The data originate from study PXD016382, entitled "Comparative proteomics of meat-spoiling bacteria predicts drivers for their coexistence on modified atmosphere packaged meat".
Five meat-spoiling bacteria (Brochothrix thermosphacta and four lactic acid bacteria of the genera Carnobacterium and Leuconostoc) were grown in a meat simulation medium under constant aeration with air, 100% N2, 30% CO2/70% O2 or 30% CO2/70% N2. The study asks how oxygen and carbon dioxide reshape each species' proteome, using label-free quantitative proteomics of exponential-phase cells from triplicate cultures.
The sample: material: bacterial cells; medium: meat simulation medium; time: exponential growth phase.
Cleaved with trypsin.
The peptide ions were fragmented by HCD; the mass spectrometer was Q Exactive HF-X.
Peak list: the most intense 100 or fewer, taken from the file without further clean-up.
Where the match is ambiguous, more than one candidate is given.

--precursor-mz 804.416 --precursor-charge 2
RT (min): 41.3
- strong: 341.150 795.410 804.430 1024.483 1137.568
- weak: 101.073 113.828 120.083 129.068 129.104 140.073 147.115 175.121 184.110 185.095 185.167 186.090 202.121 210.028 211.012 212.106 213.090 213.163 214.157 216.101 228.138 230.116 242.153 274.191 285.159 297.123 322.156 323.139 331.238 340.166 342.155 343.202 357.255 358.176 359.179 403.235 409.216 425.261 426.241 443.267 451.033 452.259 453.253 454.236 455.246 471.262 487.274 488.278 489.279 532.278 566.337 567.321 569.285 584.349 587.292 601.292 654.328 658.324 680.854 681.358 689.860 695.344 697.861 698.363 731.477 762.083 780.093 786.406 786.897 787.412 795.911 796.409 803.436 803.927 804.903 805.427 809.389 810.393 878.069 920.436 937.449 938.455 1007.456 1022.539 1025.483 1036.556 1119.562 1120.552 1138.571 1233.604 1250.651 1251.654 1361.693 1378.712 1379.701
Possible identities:
1. QTQIISQNYEEVR - 50%
2. QTQILSQNYEEVR - 50%
Explained peaks under the best match: a1 = 101.073, y1 = 175.121, a2 = 202.121, b2-H2O = 212.106, b2-NH3 = 213.090, internal-QI-CO = 214.157, internal-SQ = 216.101, b2 = 230.116, internal-QI = 242.153, y2 = 274.191, b3-H2O = 340.166, b3-NH3 = 341.150, b3-NH3 13C = 342.155, internal-TQI = 343.202, b3 = 358.176, b3 13C = 359.179, y3 = 403.235, a4 = 443.267, b4-H2O = 453.253, b4-NH3 = 454.236, b4 = 471.262, y4 = 532.278, b5-H2O = 566.337, b5-NH3 = 567.321, y9(2+) = 569.285, b5 = 584.349, y11-H2O(2+) = 680.854, y11-H2O(2+) 13C = 681.358, y11(2+) = 689.860, y5 = 695.344, parent-H2O(2+) = 795.410, parent-H2O(2+) 13C = 795.911, parent-H2O(2+) 13C2 = 796.409, y6 = 809.389, y6 13C = 810.393, y7 = 937.449, y7 13C = 938.455, y8-NH3 = 1007.456, y8 = 1024.483, y8 13C = 1025.483, y9-H2O = 1119.562, y9 = 1137.568, y9 13C = 1138.571, y10 = 1250.651, y10 13C = 1251.654, y11-NH3 = 1361.693, y11 = 1378.712